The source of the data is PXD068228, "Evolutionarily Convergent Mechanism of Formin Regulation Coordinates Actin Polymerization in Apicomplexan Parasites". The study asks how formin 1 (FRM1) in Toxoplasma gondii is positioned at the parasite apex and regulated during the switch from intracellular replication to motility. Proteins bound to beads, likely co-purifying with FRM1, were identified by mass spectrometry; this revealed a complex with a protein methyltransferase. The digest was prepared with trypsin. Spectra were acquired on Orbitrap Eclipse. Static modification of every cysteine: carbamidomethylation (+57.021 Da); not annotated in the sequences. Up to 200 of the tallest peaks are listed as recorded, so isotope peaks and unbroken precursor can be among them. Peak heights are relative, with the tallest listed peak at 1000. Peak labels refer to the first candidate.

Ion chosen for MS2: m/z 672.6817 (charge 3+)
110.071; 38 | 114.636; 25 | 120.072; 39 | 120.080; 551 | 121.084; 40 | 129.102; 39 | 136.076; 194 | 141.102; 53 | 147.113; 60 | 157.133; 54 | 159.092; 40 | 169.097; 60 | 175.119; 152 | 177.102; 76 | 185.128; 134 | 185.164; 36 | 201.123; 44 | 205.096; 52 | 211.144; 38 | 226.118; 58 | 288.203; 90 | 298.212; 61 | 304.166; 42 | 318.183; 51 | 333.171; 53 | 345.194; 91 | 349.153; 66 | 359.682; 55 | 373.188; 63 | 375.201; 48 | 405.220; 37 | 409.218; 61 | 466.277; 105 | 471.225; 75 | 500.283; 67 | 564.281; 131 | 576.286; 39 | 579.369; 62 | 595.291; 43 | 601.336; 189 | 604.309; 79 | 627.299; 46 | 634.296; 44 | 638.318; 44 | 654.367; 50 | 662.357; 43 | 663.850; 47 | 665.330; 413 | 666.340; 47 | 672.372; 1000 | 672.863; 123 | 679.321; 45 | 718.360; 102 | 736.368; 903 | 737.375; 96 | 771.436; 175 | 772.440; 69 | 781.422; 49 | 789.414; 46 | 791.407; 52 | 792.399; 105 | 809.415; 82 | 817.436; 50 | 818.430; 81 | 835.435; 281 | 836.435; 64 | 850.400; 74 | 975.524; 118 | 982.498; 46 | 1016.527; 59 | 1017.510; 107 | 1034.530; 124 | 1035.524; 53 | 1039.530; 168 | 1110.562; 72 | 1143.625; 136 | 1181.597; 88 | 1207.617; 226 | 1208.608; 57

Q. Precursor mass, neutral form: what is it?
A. It is 2015.023 Da, since (m/z − 1.00728) × 3 gives that value.

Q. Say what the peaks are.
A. 672.372 is y(6)-CH4SO+ | 736.368 is y(6)+ | 120.080 is imm(F) | 665.330 is y(5)+ | 835.435 is y(7)+ | 1207.617 is y(11)+ | 136.076 is imm(Y) | 771.436 is y(7)-CH4SO+ | 1039.530 is y(9)+ | 175.119 is y(1)+ | 185.128 is b(2)+ | 564.281 is y(4)+ | 1034.530 is b(10)+ | 975.524 is y(9)-CH4SO+ | 1017.510 is b(10)-NH3+ | 792.399 is b(7)-NH3+ | 718.360 is y(6)-H2O+ | 737.375 is y(6)+ 13C | 288.203 is y(2)+ | 1181.597 is b(11)+ | 809.415 is b(7)+ | 604.309 is y(11)++ | 177.102 is int. GF-CO | 1110.562 is y(10)+ | 772.440 is y(7)-CH4SO+ 13C | 500.283 is y(4)-CH4SO+ | 349.153 is int. FNS | 836.435 is y(7)+ 13C | 373.188 is int. PAGF | 409.218 is y(7)-H2O++ | 298.212 is b(3)+ | 169.097 is int. PA | 1016.527 is b(10)-H2O+ | 226.118 is int. PAG | 359.682 is y(6)-H2O++ | 157.133 is a(2)+ | 141.102 is int. PA-CO | 333.171 is y(5)++ | 205.096 is int. GF | 791.407 is b(7)-H2O+ | 318.183 is int. FVA | 781.422 is a(7)+ | 375.201 is int. LFN | 982.498 is y(8)+ | 304.166 is int. GFV | 121.084 is imm(F) 13C

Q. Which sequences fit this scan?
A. LALFNSYPAGFVATM(ox)ELR
Chance of being right: 99%

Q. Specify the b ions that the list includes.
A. b2, b3, b7, b10 and b11.

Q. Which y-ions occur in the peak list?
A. y1, y2, y4, y5, y6, y7, y8, y9, y10 and y11.

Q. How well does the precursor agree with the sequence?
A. The error is +2.3 ppm, given a calculated m/z of 672.6802.